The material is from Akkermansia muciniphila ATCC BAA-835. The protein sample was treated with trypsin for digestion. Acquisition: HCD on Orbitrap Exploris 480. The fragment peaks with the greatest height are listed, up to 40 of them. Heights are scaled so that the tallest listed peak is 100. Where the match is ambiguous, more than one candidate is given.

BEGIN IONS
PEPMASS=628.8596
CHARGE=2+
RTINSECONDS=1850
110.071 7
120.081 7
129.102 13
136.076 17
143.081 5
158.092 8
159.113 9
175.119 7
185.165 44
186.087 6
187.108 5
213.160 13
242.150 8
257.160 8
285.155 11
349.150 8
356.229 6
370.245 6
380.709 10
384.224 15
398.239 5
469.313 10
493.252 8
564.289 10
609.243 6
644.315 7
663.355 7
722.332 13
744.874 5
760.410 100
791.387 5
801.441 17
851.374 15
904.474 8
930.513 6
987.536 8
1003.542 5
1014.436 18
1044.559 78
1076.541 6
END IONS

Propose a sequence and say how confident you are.
  VIGGGLPVGAFGGR	0.99

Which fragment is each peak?
ion	m/z
immonium F	120.081
y1-NH3	158.092
y1	175.119
a2	185.165
b2	213.160
int IGGG	285.155
a5	356.229
y8²⁺	380.709
b5	384.224
y6	564.289
y7	663.355
y8	760.410
y10	930.513
y11	987.536
y12	1044.559
Looks chimeric with: AAVYELECAMR, charge 2, m/z 628.29; its peaks: b2 143.081, b3 242.150, y6 722.332, y7 851.374, y8 1014.436